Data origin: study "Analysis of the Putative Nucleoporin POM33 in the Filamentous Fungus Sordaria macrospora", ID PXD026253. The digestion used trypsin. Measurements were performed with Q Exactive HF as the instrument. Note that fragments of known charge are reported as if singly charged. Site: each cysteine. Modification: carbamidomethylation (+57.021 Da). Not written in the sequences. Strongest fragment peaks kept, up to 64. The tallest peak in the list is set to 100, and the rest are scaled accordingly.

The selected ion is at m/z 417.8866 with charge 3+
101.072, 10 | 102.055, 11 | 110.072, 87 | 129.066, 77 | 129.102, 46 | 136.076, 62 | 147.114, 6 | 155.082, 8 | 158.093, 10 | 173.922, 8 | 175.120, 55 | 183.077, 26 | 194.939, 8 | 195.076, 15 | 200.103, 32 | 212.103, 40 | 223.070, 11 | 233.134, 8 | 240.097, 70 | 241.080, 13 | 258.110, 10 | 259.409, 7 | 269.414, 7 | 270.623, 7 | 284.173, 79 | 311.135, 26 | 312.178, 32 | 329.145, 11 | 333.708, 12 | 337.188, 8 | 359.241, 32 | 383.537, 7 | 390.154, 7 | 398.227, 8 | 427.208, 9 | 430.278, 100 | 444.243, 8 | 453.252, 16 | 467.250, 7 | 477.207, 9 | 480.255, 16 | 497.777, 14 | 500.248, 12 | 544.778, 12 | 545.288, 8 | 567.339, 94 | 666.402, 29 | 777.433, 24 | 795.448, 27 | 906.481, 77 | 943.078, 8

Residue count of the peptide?
A total of 11 residues.

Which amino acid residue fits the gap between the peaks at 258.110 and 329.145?
Taking the difference yields 71.035, in agreement with alanine (A), residue mass 71.037.

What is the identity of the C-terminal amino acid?
Arginine [R].

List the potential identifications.
  EQAQEVHAAIR (very strong)

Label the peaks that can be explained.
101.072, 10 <Imm-Q> | 102.055, 11 <a1> | 110.072, 87 <Imm-H> | 129.066, 77 <?> | 129.102, 46 <?> | 136.076, 62 <?> | 147.114, 6 <?> | 155.082, 8 <?> | 158.093, 10 <y1-NH3> | 173.922, 8 <?> | 175.120, 55 <y1> | 183.077, 26 <?> | 194.939, 8 <?> | 195.076, 15 <?> | 200.103, 32 <int. QA> | 212.103, 40 <?> | 223.070, 11 <?> | 233.134, 8 <?> | 240.097, 70 <b2-H2O> | 241.080, 13 <b2-NH3> | 258.110, 10 <b2> | 259.409, 7 <?> | 269.414, 7 <?> | 270.623, 7 <?> | 284.173, 79 <y5^2> | 311.135, 26 <b3-H2O> | 312.178, 32 <?> | 329.145, 11 <b3> | 333.708, 12 <y6^2> | 337.188, 8 <?> | 359.241, 32 <y3> | 383.537, 7 <?> | 390.154, 7 <?> | 398.227, 8 <y7^2> | 427.208, 9 <?> | 430.278, 100 <y4> | 444.243, 8 <?> | 453.252, 16 <y8-H2O^2> | 467.250, 7 <?> | 477.207, 9 <?> | 480.255, 16 <?> | 497.777, 14 <y9^2> | 500.248, 12 <?> | 544.778, 12 <?> | 545.288, 8 <?> | 567.339, 94 <y5> | 666.402, 29 <y6> | 777.433, 24 <y7-H2O> | 795.448, 27 <y7> | 906.481, 77 <y8-NH3> | 943.078, 8 <?>

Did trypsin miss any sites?
None were missed.

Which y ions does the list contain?
y1, y3, y4, y5, y6, y7 and y9.

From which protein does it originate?
Triosephosphate isomerase (SMACR_02004, A0A8S8ZJU5), residues 181 to 191.